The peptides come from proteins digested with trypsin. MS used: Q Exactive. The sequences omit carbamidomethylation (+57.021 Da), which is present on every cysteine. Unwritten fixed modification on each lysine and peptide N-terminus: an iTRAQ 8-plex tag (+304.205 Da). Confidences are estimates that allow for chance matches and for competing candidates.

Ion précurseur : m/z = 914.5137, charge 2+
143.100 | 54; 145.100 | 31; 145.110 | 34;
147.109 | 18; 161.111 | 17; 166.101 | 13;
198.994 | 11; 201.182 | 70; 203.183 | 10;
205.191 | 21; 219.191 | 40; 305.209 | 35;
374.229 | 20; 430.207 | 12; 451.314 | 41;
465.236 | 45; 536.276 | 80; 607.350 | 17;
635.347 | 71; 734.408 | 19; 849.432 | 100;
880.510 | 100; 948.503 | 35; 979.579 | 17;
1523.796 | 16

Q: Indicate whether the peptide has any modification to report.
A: No.

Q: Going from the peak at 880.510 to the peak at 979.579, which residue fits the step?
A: A residue mass of 99.068, that of valine (V), matches the observed gap of 99.069.

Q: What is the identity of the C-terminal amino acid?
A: Lysine (K).

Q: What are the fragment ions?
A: {"305.209": "intact tag", "430.207": "internal-PFGGA", "451.314": "y1", "465.236": "b1", "536.276": "b2", "607.350": "a3", "635.347": "b3", "734.408": "b4", "849.432": "b5", "880.510": "y6", "948.503": "b6", "979.579": "y7"}

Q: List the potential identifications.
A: CAVVDVPFGGAK (near certain, 99%)

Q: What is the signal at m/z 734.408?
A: That peak, m/z 734.408, is b4: the first 4 residues (CAVV), charge 1+.